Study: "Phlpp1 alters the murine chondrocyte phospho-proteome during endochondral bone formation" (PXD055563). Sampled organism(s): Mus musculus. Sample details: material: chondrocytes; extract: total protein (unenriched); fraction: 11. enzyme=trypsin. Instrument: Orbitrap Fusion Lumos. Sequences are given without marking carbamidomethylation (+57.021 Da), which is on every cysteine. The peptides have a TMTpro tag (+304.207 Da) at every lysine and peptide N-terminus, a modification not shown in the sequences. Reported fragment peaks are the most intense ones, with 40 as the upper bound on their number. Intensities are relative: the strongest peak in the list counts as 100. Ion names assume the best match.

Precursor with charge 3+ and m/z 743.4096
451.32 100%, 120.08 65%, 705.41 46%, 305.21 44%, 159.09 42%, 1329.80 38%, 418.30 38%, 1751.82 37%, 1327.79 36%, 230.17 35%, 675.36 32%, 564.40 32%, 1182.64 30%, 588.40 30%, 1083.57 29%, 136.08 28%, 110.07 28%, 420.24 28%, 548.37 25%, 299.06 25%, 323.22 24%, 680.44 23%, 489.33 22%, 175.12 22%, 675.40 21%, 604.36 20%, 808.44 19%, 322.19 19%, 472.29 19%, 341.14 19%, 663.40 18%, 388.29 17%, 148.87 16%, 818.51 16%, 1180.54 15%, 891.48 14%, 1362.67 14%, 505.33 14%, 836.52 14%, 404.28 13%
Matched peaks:
- 120.08: immonium F
- 136.08: immonium Y
- 175.12: y1
- 305.21: whole tag
- 418.30: b1
- 472.29: y4
- 489.33: b2
- 588.40: b3
- 818.51: b5-H2O
- 836.52: b5
- 1180.54: y9
Likeliest peptide: LAVFTVLCEQYQPSLR, very high, 99%
Modified residues: only the fixed ones | Chemical formula: C95[13C]7H163N23[15N]2O28S | Calculated monoisotopic mass: 2227.1996 Da | Mass error: +3.3 ppm | Intensity explained: 28% | Cleavages seen: 7 of 15 | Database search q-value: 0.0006 | Precursor neutral mass: 2227.207 Da | Residues whose order the peaks leave open: F4-T5, V6-L7, C8-Q12, P13-L15